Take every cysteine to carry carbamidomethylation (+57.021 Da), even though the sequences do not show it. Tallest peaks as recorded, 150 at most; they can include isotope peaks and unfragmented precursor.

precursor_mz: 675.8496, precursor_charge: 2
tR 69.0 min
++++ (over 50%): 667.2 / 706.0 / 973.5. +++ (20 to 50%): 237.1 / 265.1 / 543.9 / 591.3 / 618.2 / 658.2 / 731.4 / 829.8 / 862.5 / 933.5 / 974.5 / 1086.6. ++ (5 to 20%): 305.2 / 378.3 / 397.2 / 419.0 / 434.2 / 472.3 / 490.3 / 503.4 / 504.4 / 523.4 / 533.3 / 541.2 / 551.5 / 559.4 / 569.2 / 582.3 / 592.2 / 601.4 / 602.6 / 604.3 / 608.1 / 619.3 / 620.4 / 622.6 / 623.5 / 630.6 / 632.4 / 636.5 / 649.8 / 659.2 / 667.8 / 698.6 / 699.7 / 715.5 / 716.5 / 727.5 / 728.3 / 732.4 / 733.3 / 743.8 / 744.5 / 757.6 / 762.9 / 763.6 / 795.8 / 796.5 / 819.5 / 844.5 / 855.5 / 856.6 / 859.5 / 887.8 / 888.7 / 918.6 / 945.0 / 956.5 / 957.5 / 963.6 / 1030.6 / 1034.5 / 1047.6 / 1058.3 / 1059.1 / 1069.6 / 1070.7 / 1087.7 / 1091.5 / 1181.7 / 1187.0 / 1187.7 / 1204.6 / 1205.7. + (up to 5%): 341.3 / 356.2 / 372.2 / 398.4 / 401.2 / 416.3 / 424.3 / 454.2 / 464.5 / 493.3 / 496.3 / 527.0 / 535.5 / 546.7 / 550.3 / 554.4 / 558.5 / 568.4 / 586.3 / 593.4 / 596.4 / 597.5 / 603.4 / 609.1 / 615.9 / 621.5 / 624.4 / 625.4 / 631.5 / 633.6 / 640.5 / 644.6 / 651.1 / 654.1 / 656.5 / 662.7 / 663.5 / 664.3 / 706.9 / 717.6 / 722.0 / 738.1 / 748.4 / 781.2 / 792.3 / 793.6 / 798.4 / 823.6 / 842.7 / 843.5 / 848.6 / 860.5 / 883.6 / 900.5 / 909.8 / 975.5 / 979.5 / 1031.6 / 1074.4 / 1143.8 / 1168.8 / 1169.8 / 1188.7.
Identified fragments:
503.4	y4
618.2	y5 +N(deam)
731.4	y6 +L
859.5	y7 +Q
973.5	y8 +N
1086.6	y9 +I
543.9	y9^2
265.1	b2 +TY
378.3	b3 +I
733.3	b6 +NQL
1091.5	b9 +N(deam)DQ
1204.6	b10 +I
956.5	y8-NH3
237.1	a2
667.2	precursor-H2O^2
619.3	y5 M+1
732.4	y6 M+1
860.5	y7 M+1
957.5	y8-NH3 M+1
974.5	y8 M+1
1087.7	y9 M+1
1205.7	b10 M+1
Putative peptide: TYINQLN(deam)DQIK [90%] or TYINQLNDQ(deam)IK [5%]
The site of the modification is ambiguous.
Modifications: deamidation on N7; Molecular formula: C59H95N15O21; Error: +1.4 ppm; Bond coverage: 8 of 10; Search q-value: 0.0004; Taxon: Bacillus subtilis

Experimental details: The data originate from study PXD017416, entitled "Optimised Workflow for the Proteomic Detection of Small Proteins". The biological material was derived from Bacillus subtilis subsp. subtilis str. 168. The sample: strain: 168 trp+; material: cells; extract: trypsin digest; method: LTQ Orbitrap Elite, CID. The digest was prepared with trypsin. Acquired with CID fragmentation. Fragment m/z values are accurate only to about 0.5.